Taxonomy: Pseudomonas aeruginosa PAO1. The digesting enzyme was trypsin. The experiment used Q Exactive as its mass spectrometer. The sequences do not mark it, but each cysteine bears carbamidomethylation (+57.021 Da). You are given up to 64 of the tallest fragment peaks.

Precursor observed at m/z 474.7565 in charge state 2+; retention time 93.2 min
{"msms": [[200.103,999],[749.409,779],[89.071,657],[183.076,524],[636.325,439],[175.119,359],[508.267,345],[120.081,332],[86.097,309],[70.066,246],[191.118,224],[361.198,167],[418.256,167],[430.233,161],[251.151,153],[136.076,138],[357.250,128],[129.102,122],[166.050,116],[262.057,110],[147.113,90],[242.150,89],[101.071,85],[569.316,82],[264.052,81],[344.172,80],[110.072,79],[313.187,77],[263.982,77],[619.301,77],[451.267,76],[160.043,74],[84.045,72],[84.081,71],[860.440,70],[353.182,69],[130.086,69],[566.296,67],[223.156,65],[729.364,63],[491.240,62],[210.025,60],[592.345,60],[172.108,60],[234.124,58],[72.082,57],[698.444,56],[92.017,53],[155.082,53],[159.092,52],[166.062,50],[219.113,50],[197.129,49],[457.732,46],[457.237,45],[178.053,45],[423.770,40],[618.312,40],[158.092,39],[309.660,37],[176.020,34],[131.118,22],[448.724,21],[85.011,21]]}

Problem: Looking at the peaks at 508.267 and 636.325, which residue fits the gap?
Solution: With a residue mass of 128.059, glutamine (Q) matches the gap of 128.058.

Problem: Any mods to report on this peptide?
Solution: None to report.

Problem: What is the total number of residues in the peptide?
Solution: Residue count: 7.

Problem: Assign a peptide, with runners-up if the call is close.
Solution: AQLQFWR (confident)

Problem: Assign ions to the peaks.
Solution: immonium Q-NH3 (84.045), immonium L/I (86.097), immonium Q (101.071), immonium F (120.081), y1-NH3+ (158.092), immonium W (159.092), a2+ (172.108), y1+ (175.119), b2-NH3+ (183.076), b2+ (200.103), int(QL) (242.150), b3+ (313.187), y2-NH3+ (344.172), y2+ (361.198), y3-NH3+ (491.240), y3+ (508.267), y4-H2O+ (618.312), y4-NH3+ (619.301), y4+ (636.325), y5+ (749.409), y6-NH3+ (860.440)